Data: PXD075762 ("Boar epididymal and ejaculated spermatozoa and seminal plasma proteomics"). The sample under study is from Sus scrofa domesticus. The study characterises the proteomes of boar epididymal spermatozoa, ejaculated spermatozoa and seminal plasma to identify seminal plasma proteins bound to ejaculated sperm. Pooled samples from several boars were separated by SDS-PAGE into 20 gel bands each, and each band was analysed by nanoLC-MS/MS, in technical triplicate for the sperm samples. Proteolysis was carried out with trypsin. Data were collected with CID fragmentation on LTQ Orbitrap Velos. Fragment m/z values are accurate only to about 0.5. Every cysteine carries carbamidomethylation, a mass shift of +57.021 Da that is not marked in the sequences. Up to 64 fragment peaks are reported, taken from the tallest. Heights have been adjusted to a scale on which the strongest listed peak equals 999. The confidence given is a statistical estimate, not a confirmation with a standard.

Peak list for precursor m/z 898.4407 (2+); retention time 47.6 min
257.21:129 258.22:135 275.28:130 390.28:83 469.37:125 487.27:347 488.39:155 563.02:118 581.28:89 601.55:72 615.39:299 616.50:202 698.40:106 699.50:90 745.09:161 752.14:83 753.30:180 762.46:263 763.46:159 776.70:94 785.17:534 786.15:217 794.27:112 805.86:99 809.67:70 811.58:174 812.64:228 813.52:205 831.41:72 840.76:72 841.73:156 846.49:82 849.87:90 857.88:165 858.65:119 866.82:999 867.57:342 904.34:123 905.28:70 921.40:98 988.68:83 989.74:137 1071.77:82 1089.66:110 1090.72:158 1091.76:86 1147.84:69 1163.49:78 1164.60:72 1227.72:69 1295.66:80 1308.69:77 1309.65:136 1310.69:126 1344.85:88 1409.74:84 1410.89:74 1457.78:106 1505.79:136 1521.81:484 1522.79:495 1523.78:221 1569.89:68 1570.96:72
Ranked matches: {"NLCTW[Dioxidation]TILM[Oxidation]KPDQK": "90%"}
Formula: C77H126N20O25S2
Mass error: +1.3 ppm
Backbone bonds with an ion: 10 of 13
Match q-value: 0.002
Observed mass: 1794.867 Da
Order taken from the database: C3-W5, Q13-K14
Peak assignments: 785.17 = y12²⁺, 1522.79 = b12 isotope, 1521.81 = b12, 487.27 = y4, 615.39 = y5, 762.46 = y6, 763.46 = y6 isotope, 841.73 = y13²⁺, 488.39 = y4 isotope, 1309.65 = b10, 258.22 = y2-NH3, 275.28 = y2, 257.21 = y2-H2O, 1310.69 = b10 isotope, 469.37 = y4-H2O, 904.34 = b7-NH3, 1089.66 = y9, 921.40 = b7, 390.28 = y3, 988.68 = y8, 1163.49 = b9-H2O, 905.28 = b7-NH3 isotope